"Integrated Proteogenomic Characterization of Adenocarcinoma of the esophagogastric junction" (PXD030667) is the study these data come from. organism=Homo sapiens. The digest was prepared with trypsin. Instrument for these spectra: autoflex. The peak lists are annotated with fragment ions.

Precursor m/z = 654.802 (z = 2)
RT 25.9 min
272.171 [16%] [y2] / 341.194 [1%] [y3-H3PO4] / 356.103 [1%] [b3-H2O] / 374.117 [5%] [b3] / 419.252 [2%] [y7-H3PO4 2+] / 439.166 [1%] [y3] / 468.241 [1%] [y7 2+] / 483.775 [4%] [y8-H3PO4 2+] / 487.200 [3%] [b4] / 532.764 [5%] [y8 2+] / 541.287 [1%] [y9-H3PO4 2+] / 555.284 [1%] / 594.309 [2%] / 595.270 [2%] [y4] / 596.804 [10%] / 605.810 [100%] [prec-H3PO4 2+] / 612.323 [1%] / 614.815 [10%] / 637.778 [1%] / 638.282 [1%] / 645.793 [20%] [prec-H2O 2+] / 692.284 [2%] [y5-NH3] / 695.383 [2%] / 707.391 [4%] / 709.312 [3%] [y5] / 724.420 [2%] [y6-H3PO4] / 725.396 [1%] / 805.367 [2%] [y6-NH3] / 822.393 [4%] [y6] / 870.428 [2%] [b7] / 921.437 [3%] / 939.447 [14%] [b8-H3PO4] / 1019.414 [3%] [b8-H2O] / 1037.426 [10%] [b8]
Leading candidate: EDEILNRS(ph)PR
Est. probability: 0.99
Mods: phosphorylation on S8; Bond coverage: 7 of 9; Neutral mass: 1307.589 Da; Residues whose order the peaks leave open: E1-D2, P9-R10